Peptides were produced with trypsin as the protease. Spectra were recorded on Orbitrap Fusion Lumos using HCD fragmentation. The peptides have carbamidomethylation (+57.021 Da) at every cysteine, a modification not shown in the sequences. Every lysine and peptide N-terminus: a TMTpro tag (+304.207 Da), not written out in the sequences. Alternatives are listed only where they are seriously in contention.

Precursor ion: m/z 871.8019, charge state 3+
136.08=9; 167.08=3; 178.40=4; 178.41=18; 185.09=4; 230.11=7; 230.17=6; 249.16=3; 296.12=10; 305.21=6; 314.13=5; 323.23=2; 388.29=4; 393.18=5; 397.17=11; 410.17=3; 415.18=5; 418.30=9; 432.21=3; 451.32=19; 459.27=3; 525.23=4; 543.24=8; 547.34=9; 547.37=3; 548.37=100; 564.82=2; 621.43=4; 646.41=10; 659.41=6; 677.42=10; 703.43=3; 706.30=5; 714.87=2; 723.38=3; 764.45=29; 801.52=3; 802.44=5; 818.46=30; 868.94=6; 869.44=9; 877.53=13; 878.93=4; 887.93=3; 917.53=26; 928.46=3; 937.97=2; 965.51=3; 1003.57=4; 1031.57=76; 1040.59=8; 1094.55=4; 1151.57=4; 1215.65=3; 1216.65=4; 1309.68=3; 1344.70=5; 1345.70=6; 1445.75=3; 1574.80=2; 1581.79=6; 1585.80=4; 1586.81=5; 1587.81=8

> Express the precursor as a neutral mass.
M = (m/z − 1.00728) × 3 = 2612.384 Da.

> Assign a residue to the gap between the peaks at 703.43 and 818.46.
The gap amounts to 115.03; the matching residue is aspartate (D) at residue mass 115.03.

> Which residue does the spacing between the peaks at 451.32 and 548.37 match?
Observed 97.05, residue mass 97.05, matched to proline (P).

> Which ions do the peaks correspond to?
451.32 (y_1 +K); 548.37 (y_2 +P); 677.42 (y_3 +E); 764.45 (y_4 +S); 877.53 (y_5 +I); 1040.59 (y_6 +Y); 418.30 (b_1 +I); 547.34 (b_2 +E); 646.41 (b_3 +V); 703.43 (b_4 +G); 818.46 (b_5 +D); 917.53 (b_6 +V); 1031.57 (b_7 +N); 1215.65 (b_9 +PS); 1344.70 (b_10 +E); 1445.75 (b_11 +T); 659.41 (y_3-H2O); 1003.57 (a_7); 167.08 (int PS-H2O); 185.09 (int PS); 230.11 (int TQ); 296.12 (int PSE-H2O); 314.13 (int PSE); 393.18 (int TQY); 415.18 (int PSET); 543.24 (int PSETQ); 706.30 (int PSETQY); 136.08 (Y immonium); 305.21 (tag ion); 1216.65 (b_9 13C); 1345.70 (b_10 13C)

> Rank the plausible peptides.
IEVGDVNPSETQYISEPK (0.99)